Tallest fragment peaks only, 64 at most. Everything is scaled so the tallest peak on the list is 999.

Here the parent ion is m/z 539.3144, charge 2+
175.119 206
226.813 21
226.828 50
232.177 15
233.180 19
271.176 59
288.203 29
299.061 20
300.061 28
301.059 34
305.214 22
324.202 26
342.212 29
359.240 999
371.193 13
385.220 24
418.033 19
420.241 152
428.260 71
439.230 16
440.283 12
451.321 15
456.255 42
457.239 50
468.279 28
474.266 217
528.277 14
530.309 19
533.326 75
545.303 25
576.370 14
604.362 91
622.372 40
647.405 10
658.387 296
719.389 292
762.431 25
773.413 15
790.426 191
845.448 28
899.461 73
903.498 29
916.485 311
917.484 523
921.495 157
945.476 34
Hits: {"(+304.21)-DLAN(+0.98)AIR": "near certain"}
Elemental formula: C40[13C]7H81N11[15N]2O15
Theoretical neutral mass: 1076.6151 Da
Precursor error: -0.8 ppm
Share of listed intensity explained: 64%
Bonds covered: 6 of 6
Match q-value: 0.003
Observed mass: 1076.614 Da
What each peak is:
359.24: y(3)
658.39: y(6)
719.39: b(4)
474.27: y(4)
175.12: y(1)
790.43: b(5)
420.24: b(1)
604.36: b(3)
533.33: b(2)
271.18: y(2)-NH3
457.24: y(4)-NH3
456.26: y(4)-H2O
342.21: y(3)-NH3
288.20: y(2)
545.30: y(5)
762.43: a(5)
305.21: cleaved tag
530.31: prec-H2O++
528.28: y(5)-NH3
576.37: a(3)
371.19: internal-LAN(+0.98)A

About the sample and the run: Enzyme used for proteolysis: trypsin. Data acquired on Orbitrap Fusion Lumos.